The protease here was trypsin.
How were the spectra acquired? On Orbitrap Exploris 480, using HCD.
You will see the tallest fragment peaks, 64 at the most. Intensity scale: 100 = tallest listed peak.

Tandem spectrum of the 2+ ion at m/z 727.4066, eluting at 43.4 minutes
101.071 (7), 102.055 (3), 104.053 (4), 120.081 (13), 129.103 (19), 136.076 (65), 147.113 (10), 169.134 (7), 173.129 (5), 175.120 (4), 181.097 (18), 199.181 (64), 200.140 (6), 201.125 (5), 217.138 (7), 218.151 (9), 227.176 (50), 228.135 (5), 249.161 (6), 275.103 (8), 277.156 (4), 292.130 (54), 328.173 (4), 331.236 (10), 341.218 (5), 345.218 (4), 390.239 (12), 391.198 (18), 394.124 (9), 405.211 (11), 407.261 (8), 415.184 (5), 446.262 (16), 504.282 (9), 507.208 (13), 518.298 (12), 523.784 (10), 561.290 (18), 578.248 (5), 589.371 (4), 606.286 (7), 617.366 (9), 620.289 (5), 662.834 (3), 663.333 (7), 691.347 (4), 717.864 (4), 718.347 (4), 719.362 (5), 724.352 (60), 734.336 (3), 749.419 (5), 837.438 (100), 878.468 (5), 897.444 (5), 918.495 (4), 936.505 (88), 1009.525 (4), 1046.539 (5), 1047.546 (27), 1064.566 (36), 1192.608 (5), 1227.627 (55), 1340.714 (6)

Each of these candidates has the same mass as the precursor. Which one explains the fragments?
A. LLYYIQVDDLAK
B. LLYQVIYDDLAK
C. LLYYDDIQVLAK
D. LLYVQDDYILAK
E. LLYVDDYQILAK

Chosen: B (LLYQVIYDDLAK).

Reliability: 0.99
Fragment annotation:
m/z 147.113: y1
m/z 218.151: y2
m/z 331.236: y3
m/z 446.262: y4
m/z 561.290: y5
m/z 724.352: y6
m/z 837.438: y7
m/z 936.505: y8
m/z 1064.566: y9
m/z 1227.627: y10
m/z 1340.714: y11
m/z 227.176: b2
m/z 390.239: b3
m/z 518.298: b4
m/z 617.366: b5
m/z 129.103: y1-H2O
m/z 200.140: y2-H2O
m/z 201.125: y2-NH3
m/z 918.495: y8-H2O
m/z 1047.546: y9-NH3
m/z 523.784: y9-H2O 2+
m/z 199.181: a2
m/z 589.371: a5
m/z 228.135: int. QV
m/z 249.161: int. LY-CO
m/z 277.156: int. LY
m/z 292.130: int. YQ
m/z 341.218: int. QVI
m/z 391.198: int. YQV
m/z 394.124: int. YDD
m/z 405.211: int. LYQ
m/z 415.184: int. DDLA
m/z 504.282: int. LYQV
m/z 507.208: int. IYDD
m/z 101.071: imm. Q
m/z 136.076: imm. Y